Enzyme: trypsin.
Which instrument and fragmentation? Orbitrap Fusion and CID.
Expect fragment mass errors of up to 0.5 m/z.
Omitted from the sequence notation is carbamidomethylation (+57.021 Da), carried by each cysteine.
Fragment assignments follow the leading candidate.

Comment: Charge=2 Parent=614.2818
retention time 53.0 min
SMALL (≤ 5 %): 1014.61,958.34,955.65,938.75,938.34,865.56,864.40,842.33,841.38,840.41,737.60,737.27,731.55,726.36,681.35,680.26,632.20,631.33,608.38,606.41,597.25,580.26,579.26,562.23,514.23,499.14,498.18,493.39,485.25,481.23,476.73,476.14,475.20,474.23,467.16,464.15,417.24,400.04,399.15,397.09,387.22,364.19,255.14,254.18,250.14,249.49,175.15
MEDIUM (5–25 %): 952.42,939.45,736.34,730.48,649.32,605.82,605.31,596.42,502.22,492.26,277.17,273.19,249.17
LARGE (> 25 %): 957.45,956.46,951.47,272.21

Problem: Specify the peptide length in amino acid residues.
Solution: The peptide has 10 residues.

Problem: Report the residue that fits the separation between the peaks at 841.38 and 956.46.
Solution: Subtraction gives 115.08, which matches the residue mass of aspartate (D) (115.03).

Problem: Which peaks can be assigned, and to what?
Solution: 175.15 = y(1) +R, 272.21 = y(2) +P, 387.22 = y(3) +D, 502.22 = y(4) +D, 649.32 = y(5) +F, 736.34 = y(6) +S, 864.40 = y(7) +Q, 951.47 = y(8) +S, 476.14 = y(8)(2+), 277.17 = b(2) +YI, 364.19 = b(3) +S, 492.26 = b(4) +Q, 579.26 = b(5) +S, 726.36 = b(6) +F, 841.38 = b(7) +D, 956.46 = b(8) +D, 255.14 = y(2)-NH3, 631.33 = y(5)-H2O, 474.23 = b(4)-H2O, 938.34 = b(8)-H2O, 939.45 = b(8)-NH3, 249.17 = a(2), 605.31 = p-H2O(2+), 493.39 = b(4) M+1, 580.26 = b(5) M+1, 632.20 = y(5)-H2O M+1, 737.27 = y(6) M+1, 842.33 = b(7) M+1, 865.56 = y(7) M+1, 952.42 = y(8) M+1, 957.45 = b(8) M+1

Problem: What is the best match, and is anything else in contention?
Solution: YISQSFDDPR
Assignment confidence: confident, 99%

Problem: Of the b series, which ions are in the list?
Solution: b2, b3, b4, b5, b6, b7 and b8.

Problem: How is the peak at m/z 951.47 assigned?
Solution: Ion: y(8). m/z: 951.47. Corresponds to the last 8 residues (SQSFDDPR), charge 1+.

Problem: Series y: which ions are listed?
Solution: y1, y2, y3, y4, y5, y6, y7 and y8.

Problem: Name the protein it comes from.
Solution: Histidine kinase/HSP90-like ATPase domain-containing protein (AB1Y20_009262, A0AB34K0Z7), residues 295 to 304.